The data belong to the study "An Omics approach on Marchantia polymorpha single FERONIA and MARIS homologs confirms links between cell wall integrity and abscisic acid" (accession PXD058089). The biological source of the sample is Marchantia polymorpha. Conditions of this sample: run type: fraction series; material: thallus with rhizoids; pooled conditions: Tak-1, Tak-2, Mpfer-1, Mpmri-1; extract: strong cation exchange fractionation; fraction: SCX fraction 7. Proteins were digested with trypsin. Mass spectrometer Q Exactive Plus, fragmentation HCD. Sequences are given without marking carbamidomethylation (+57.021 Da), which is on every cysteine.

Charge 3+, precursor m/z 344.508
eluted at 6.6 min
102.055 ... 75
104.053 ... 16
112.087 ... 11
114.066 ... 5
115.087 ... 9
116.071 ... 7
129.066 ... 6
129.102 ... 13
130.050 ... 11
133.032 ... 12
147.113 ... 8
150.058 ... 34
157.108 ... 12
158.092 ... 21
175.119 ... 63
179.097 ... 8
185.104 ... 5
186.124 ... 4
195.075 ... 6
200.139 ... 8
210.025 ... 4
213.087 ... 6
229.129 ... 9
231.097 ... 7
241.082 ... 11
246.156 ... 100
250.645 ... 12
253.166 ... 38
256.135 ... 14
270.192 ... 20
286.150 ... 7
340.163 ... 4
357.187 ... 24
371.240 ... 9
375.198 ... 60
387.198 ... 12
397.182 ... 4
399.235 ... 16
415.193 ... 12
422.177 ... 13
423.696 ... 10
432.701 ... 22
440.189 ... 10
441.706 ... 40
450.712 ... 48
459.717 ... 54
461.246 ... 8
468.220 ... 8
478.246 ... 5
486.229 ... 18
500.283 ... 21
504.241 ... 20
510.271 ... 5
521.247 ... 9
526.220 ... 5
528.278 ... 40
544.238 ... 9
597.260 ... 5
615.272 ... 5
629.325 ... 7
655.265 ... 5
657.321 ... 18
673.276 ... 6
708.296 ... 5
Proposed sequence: IREEEEAR (99%)
PTMs: none
Chemical formula: C41H70N14O17
Cleavages seen: 7 of 7
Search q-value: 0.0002
Precursor neutral mass: 1030.502 Da
Order not shown by the fragments: none
Annotated peaks:
102.055 ... 75 E immonium
104.053 ... 16 none
112.087 ... 11 R-NH3 immonium
114.066 ... 5 none
115.087 ... 9 none
116.071 ... 7 none
129.066 ... 6 none
129.102 ... 13 none
130.050 ... 11 none
133.032 ... 12 none
147.113 ... 8 none
150.058 ... 34 none
157.108 ... 12 y1-H2O
158.092 ... 21 y1-NH3
175.119 ... 63 y1
179.097 ... 8 y3-H2O²⁺
185.104 ... 5 none
186.124 ... 4 none
195.075 ... 6 none
200.139 ... 8 none
210.025 ... 4 none
213.087 ... 6 none
229.129 ... 9 y2-NH3
231.097 ... 7 none
241.082 ... 11 none
246.156 ... 100 y2
250.645 ... 12 none
253.166 ... 38 b2-NH3
256.135 ... 14 none
270.192 ... 20 b2
286.150 ... 7 internal-RE
340.163 ... 4 none
357.187 ... 24 y3-H2O
371.240 ... 9 a3
375.198 ... 60 y3
387.198 ... 12 none
397.182 ... 4 internal-REE-H2O
399.235 ... 16 b3
415.193 ... 12 internal-REE
422.177 ... 13 none
423.696 ... 10 none
432.701 ... 22 none
440.189 ... 10 none
441.706 ... 40 none
450.712 ... 48 y7-H2O²⁺
459.717 ... 54 y7²⁺
461.246 ... 8 none
468.220 ... 8 none
478.246 ... 5 none
486.229 ... 18 y4-H2O
500.283 ... 21 a4
504.241 ... 20 y4
510.271 ... 5 b4-H2O
521.247 ... 9 none
526.220 ... 5 none
528.278 ... 40 b4
544.238 ... 9 internal-REEE
597.260 ... 5 none
615.272 ... 5 y5-H2O
629.325 ... 7 a5
655.265 ... 5 none
657.321 ... 18 b5
673.276 ... 6 none
708.296 ... 5 none